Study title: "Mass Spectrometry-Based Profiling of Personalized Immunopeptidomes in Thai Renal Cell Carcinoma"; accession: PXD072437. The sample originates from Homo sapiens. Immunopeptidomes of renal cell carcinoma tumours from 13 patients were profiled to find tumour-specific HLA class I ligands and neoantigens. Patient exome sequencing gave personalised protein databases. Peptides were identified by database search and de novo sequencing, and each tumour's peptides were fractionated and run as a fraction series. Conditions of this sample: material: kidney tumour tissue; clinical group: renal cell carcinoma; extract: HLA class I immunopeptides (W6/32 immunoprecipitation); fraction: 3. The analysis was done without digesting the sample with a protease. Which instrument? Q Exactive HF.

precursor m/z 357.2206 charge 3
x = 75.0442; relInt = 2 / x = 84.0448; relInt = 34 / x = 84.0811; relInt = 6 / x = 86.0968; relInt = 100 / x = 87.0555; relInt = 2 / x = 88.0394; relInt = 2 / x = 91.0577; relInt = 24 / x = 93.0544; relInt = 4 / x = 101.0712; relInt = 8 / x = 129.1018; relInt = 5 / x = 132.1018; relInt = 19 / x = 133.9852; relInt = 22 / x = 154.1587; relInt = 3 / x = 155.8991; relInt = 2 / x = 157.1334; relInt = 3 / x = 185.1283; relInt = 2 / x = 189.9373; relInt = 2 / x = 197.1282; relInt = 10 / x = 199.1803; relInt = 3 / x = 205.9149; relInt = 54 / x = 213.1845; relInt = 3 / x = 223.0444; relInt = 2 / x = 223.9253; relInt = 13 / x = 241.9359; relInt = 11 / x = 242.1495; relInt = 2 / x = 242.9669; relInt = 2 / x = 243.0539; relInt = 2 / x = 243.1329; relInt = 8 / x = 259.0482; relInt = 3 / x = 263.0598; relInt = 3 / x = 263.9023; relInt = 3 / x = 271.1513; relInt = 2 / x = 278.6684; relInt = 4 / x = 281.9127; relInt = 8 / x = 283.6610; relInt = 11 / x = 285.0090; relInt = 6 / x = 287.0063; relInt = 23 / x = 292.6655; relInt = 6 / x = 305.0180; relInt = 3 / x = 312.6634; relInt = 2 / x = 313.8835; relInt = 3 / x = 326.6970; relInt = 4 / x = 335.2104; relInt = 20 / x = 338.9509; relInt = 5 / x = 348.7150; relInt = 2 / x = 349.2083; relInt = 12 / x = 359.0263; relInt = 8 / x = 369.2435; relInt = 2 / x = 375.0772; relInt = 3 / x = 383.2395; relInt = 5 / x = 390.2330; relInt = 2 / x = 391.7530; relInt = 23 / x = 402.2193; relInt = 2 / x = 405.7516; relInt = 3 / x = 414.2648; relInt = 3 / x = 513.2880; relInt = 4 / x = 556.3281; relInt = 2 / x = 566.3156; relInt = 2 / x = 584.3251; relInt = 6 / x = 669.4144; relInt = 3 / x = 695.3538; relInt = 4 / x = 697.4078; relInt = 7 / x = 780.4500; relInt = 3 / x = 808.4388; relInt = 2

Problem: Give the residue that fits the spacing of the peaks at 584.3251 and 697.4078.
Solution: Subtraction gives 113.0827, which matches the residue mass of leucine or isoleucine (L/I) (113.0841).

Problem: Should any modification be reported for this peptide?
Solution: No reportable modification.

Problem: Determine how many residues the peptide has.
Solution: It contains 9 residues.

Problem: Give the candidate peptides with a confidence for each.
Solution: NRNKAILQL
Conf.: high, 99%

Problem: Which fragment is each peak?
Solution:
84.0448 → immonium Q-NH3
84.0811 → immonium K-NH3
86.0968 → immonium L/I
87.0555 → a1
101.0712 → immonium Q
132.1018 → y1
242.1495 → y2-H2O
243.1329 → y2-NH3
271.1513 → b2
283.6610 → b5-H2O++
292.6655 → b5++
349.2083 → b6++
405.7516 → b7++
513.2880 → b4
556.3281 → a5
566.3156 → b5-H2O
584.3251 → b5
669.4144 → a6
697.4078 → b6

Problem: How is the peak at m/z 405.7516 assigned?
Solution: m/z 405.7516 corresponds to b7++, i.e. the first 7 residues (NRNKAIL), charge 2+.

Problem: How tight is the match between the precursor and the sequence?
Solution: Theory gives m/z 357.2207; the error is then -0.4 ppm.

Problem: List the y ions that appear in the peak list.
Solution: y1.

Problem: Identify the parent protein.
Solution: Zinc finger protein 638 (ZNF638, Q14966), residues 1042 to 1050.